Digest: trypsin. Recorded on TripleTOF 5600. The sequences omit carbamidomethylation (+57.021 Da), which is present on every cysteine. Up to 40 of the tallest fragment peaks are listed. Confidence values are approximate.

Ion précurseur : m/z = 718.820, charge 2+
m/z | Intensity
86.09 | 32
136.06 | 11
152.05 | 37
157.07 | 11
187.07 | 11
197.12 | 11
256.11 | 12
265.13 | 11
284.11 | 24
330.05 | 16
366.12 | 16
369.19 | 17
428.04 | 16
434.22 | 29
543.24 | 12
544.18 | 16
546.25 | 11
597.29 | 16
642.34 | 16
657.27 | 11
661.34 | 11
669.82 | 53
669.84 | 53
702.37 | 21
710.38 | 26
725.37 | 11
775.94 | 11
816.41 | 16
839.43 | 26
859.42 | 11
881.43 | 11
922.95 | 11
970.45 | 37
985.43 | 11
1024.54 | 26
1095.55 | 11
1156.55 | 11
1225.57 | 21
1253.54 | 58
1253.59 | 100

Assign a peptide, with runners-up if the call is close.
IS[+79.9663]WMEIYTGEK
Estimated confidence: near certain

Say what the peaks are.
669.82 → precursor-H3PO4++
970.45 → y8
434.22 → y4
839.43 → y7
710.38 → y6
1225.57 → y10-H3PO4
369.19 → b3-H3PO4
597.29 → y5
1156.55 → y9